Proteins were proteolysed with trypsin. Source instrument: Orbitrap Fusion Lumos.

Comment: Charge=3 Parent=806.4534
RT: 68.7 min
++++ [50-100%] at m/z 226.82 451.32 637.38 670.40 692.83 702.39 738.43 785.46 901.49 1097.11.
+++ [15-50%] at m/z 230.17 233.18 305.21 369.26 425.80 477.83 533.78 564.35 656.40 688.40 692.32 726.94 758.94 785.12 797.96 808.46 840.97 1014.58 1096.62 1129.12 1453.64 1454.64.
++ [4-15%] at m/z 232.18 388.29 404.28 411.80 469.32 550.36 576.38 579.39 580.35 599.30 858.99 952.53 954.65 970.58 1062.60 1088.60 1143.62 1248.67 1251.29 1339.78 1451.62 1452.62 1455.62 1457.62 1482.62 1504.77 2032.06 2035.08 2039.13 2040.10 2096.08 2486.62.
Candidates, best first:
- [TMTpro]-K[TMTpro]ISW[Trp->Kynurenin]M[Oxidation]EIYTGEK[TMTpro] (0.90)
PTMs: a TMTpro tag on the N-terminus, a TMTpro tag on K1, oxidation to kynurenine on W4, oxidation on M5 and a TMTpro tag on K12; Formula: C91[13C]21H180N18[15N]6O31S; Error: -4.5 ppm; Intensity explained: 41%; Order not shown by the fragments: G10-E11
Assigned peaks: y5 at 901.49; y3 at 637.38; p-CH4SO³⁺ isotope at 785.46; y4 at 738.43; b6²⁺ at 702.39; y1 at 451.32; b4²⁺ at 564.35; p-CH4SO³⁺ at 785.12; b1²⁺ at 369.26; b7²⁺ at 758.94; cleaved tag at 305.21; b2²⁺ at 425.80; y6 at 1014.58; y7 at 1143.62; b3²⁺ at 469.32; b6-CH4SO at 1339.78